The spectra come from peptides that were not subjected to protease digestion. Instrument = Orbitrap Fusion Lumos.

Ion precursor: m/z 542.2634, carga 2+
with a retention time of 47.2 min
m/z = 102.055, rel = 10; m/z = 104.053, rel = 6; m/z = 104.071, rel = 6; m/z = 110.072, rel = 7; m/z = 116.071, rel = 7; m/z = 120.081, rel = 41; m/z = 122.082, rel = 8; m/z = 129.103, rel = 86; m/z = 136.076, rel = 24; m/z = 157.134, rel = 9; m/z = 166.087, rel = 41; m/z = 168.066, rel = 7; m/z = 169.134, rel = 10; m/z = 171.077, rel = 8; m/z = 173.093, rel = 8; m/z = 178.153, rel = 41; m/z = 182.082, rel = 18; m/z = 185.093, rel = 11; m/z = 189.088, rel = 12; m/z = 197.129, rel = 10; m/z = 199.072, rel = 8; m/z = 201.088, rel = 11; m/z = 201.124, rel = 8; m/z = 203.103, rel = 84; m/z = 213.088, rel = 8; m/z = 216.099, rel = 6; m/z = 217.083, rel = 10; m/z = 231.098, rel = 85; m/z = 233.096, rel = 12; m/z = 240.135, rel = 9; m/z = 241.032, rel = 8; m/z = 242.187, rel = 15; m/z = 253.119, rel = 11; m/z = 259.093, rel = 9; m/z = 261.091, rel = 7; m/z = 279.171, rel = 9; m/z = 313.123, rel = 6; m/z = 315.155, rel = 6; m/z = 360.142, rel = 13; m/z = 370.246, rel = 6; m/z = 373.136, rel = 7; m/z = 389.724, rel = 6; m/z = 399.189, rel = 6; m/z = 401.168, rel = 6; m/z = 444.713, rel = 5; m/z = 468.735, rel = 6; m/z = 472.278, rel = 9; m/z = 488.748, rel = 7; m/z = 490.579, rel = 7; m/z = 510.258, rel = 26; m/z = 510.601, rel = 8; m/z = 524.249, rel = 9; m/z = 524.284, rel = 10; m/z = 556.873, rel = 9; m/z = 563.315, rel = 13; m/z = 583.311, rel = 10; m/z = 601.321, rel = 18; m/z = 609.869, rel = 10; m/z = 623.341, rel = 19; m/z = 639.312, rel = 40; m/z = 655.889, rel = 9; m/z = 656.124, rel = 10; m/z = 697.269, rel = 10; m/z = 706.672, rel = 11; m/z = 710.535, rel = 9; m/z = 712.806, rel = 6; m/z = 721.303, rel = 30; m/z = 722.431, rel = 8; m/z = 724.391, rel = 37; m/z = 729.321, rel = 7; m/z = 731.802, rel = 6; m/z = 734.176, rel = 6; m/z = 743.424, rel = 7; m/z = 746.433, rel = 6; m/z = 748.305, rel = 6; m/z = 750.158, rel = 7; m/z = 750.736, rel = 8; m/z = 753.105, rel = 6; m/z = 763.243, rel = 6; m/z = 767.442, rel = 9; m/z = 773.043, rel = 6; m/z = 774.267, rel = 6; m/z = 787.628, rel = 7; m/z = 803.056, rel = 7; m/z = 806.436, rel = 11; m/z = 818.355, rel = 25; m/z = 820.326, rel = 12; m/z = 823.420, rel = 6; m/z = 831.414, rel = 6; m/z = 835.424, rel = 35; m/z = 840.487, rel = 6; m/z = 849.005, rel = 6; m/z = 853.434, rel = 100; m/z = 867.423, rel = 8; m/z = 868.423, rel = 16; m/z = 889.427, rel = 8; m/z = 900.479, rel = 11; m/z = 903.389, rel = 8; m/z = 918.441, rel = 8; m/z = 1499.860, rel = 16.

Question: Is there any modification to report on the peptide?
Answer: No, none.

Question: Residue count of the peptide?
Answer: Its length is 9 residues.

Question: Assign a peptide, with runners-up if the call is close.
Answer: TEETLKESF (very high)

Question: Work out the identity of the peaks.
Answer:
imm(E): 102.055
imm(F): 120.081
y_1: 166.087
a_2: 203.103
b_2-18: 213.088
b_2: 231.098
y_2: 253.119
b_3: 360.142
internal-ETLK: 472.278
y_4: 510.258
y_5: 623.341
y_6: 724.391
b_7: 831.414
y_7-18: 835.424
y_7: 853.434
b_8: 918.441

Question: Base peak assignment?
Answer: The m/z 853.434 peak is y_7, meaning the last 7 residues (ETLKESF), charge 1+.

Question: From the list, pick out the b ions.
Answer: b2, b3, b7 and b8.

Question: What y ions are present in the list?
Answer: y1, y2, y4, y5, y6 and y7.

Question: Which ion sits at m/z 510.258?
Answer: m/z 510.258 is assigned as y_4, that is, the last 4 residues (KESF), charge 1+.